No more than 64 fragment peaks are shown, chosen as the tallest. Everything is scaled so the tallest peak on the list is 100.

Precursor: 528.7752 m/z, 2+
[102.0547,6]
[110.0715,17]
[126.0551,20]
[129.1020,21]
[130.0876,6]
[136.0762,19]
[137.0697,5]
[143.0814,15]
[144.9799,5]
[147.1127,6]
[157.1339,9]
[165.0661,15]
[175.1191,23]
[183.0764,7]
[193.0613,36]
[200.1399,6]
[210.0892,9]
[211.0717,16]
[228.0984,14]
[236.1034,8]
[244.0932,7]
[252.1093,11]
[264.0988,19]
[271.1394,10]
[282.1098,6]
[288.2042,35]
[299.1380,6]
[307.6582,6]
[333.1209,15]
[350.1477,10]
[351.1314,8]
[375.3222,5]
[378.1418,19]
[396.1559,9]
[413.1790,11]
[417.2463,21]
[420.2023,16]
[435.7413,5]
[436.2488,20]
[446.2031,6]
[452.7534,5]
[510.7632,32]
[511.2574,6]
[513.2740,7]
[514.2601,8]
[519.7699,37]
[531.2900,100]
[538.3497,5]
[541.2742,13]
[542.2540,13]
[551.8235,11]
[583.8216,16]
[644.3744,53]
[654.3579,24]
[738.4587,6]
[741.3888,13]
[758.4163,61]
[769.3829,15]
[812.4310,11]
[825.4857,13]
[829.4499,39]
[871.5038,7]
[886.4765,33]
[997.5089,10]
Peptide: [+42.0106]-QGANINEIR
Est. probability: 99%
Modified residues: acetylation on the N-terminus
Molecular formula: C43H73N15O16
Precursor error: -0.1 ppm
Intensity explained: 52%
From protein: Poly(rC)-binding protein 1 (PCBP1, Q15365)
Residues: 298-306
Taxon: Homo sapiens
Neutral mass: 1055.536 Da
Order taken from the database: none
Fragment matches: {"y4+": 531.2900, "y6+": 758.4163, "y5+": 644.3744, "y7+": 829.4499, "p-H2O++": 519.7699, "y2+": 288.2042, "y8+": 886.4765, "y1+": 175.1191, "y3+": 417.2463, "b2-NH3+": 211.0717, "a1+": 143.0814, "b2+": 228.0984, "y6-NH3+": 741.3888, "b4+": 413.1790, "y7-NH3+": 812.4310, "a3+": 271.1394, "b2-H2O+": 210.0892, "b4-NH3+": 396.1559, "y4-NH3+": 514.2601, "int. NE": 244.0932, "y4-H2O+": 513.2740, "b3+": 299.1380, "Imm-E": 102.0547, "b3-NH3+": 282.1098}

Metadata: The sample was sourced from Homo sapiens. The protease here was trypsin. Fragmented using HCD.